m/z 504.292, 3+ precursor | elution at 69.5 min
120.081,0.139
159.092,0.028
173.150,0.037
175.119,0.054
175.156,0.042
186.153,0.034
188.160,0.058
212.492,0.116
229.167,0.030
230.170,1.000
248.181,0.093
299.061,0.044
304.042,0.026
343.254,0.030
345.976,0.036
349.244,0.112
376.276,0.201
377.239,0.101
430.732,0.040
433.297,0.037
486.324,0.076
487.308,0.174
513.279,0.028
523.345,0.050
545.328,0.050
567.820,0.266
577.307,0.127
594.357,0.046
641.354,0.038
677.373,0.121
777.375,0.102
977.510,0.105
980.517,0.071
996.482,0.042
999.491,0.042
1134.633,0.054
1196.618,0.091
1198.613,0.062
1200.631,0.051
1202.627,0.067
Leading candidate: unidentified
Precursor neutral mass: 1509.854 Da

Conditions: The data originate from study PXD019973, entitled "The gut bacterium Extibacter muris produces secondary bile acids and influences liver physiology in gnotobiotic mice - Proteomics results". The origin of the sample is Mus musculus. Mice were colonized from birth with the minimal microbiota Oligo-MM with or without Extibacter muris and fed a low-fat or high-fat diet for eight weeks. Liver proteomes were measured by TMT-labelled untargeted proteomics to assess the effect of E. muris colonization. The proteins underwent trypsin digestion. Acquired on Q Exactive HF.